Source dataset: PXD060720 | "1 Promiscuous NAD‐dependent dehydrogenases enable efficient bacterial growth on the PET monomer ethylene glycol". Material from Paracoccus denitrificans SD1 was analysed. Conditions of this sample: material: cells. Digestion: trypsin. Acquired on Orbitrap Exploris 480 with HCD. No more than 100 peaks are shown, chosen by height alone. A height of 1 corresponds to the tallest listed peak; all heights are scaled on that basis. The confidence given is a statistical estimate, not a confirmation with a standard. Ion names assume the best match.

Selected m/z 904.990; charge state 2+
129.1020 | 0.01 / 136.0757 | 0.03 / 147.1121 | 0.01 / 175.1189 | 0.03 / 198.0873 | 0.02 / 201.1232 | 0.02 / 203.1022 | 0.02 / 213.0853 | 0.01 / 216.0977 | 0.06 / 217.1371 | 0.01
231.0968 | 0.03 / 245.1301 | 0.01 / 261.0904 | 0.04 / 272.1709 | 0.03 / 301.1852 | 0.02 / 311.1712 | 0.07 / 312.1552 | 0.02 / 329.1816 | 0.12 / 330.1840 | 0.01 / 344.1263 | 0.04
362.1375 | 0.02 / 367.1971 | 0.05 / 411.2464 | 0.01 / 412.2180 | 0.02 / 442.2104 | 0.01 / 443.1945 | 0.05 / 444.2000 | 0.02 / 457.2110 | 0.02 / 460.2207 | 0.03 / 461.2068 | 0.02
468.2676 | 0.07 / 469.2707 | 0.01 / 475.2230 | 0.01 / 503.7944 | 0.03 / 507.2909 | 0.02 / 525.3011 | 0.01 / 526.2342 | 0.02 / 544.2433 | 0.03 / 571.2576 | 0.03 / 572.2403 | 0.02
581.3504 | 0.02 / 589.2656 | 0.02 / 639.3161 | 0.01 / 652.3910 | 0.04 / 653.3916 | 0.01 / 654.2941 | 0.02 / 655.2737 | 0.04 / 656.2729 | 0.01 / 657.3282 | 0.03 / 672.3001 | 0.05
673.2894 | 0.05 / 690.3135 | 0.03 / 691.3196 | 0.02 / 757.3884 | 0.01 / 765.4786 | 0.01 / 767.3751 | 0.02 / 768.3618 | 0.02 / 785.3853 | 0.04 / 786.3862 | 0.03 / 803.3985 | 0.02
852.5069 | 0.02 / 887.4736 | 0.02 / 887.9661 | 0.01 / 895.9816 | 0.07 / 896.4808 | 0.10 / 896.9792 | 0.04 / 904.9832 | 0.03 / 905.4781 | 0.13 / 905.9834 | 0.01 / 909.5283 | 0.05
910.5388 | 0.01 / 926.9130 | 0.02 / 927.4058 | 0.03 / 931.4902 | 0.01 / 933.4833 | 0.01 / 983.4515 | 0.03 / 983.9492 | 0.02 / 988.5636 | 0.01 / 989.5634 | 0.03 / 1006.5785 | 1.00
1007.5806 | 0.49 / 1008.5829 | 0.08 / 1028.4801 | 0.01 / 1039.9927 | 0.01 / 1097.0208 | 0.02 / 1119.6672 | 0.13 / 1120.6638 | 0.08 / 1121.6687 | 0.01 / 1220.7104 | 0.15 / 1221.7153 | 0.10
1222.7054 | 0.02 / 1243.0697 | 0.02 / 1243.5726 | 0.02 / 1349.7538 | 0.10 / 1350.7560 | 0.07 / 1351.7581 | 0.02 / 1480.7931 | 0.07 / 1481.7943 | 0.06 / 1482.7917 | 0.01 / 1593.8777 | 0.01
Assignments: 175.1189 y1, 411.2464 y3, 468.2676 y4, 581.3504 y5, 652.3910 y6, 765.4786 y7, 852.5069 y8, 909.5283 y9, 1006.5785 y10, 503.7944 y10^2+, 1119.6672 y11, 1220.7104 y12, 1349.7538 y13, 1480.7931 y14, 1593.8777 y15, 216.0977 b2, 329.1816 b3, 460.2207 b4, 589.2656 b5, 690.3135 b6, 803.3985 b7, 988.5636 y10-H2O, 198.0873 b2-H2O, 311.1712 b3-H2O, 312.1552 b3-NH3, 442.2104 b4-H2O, 443.1945 b4-NH3, 571.2576 b5-H2O, 572.2403 b5-NH3, 672.3001 b6-H2O, 673.2894 b6-NH3, 785.3853 b7-H2O, 301.1852 a3, 895.9816 p-H2O^2+, 896.4808 p-NH3^2+, 904.9832 p^2+, 201.1232 SL internal, 203.1022 ET-CO internal, 213.0853 ET-H2O internal, 217.1371 LM-CO internal, 231.0968 ET internal, 245.1301 LM internal, 261.0904 ME internal, 344.1263 MET-H2O internal, 362.1375 MET internal, 461.2068 SLME internal, 475.2230 LMET internal, 330.1840 b3 isotope, 444.2000 b4-NH3 isotope, 469.2707 y4 isotope, 653.3916 y6 isotope, 691.3196 b6 isotope, 786.3862 b7-H2O isotope, 896.9792 p-NH3^2+ isotope, 910.5388 y9 isotope, 1007.5806 y10 isotope, 1008.5829 y10 2nd isotope, 1120.6638 y11 isotope, 1121.6687 y11 2nd isotope, 1221.7153 y12 isotope, 1350.7560 y13 isotope, 1351.7581 y13 2nd isotope, 1481.7943 y14 isotope, 1482.7917 y14 2nd isotope
What it could be:
1. QSLMETLPGSLAIGHVR, probability 99%
PTMs: none | Monoisotopic mass: 1807.9615 Da | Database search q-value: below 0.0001 | Protein match: Amidophosphoribosyltransferase (purF, A1B911) | Protein's organism: Paracoccus denitrificans | Order not fixed by the main ion series: Q1-S2, H15-V16